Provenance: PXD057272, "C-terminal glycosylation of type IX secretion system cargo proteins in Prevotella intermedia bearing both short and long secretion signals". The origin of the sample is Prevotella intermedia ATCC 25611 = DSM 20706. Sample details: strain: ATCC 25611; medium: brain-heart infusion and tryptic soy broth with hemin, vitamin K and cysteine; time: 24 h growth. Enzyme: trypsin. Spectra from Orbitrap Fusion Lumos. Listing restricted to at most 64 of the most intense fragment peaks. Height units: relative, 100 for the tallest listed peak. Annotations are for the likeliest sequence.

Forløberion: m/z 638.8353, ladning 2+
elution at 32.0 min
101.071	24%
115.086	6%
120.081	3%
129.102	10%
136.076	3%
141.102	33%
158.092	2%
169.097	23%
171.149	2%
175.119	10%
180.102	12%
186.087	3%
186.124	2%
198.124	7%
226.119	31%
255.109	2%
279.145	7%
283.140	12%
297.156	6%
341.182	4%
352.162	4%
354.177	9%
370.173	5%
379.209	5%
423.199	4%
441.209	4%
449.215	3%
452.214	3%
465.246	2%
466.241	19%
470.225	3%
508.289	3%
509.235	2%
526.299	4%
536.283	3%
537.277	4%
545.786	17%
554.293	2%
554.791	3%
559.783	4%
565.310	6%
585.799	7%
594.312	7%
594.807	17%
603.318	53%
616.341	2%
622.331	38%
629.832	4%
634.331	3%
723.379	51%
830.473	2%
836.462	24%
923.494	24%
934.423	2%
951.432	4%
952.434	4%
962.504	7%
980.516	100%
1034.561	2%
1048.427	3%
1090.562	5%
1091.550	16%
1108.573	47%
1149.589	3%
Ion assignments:
175.119  y1 +R
379.209  y3 +GF
466.241  y4 +S
565.310  y5 +V
622.331  y6 +G
723.379  y7 +T
836.462  y8 +L
923.494  y9 +S
980.516  y10 +G
1108.573  y11 +Q
554.791  y11^2
603.318  y12^2 +P
169.097  b2 +AP
297.156  b3 +Q
354.177  b4 +G
441.209  b5 +S
554.293  b6 +L
158.092  y1-NH3
449.215  y4-NH3
962.504  y10-H2O
1090.562  y11-H2O
1091.550  y11-NH3
545.786  y11-H2O^2
594.312  y12-H2O^2
594.807  y12-NH3^2
279.145  b3-H2O
423.199  b5-H2O
536.283  b6-H2O
141.102  a2
526.299  a6
629.832  prec-H2O^2
186.087  internal QG
198.124  internal PQ-CO
226.119  internal PQ
283.140  internal PQG
370.173  internal PQGS
101.071  immonium Q
120.081  immonium F
Call: APQGSLTGVSGFR
Conf.: near certain
Mods: none | Calculated monoisotopic mass: 1275.6571 Da | Order not shown by the fragments: G11-F12
Apparently also in the isolation window: KDGFTLAQEIR, charge 2, m/z 639.34; its peaks: y5 616.341, y7 830.473, y9 1034.561, y10 1149.589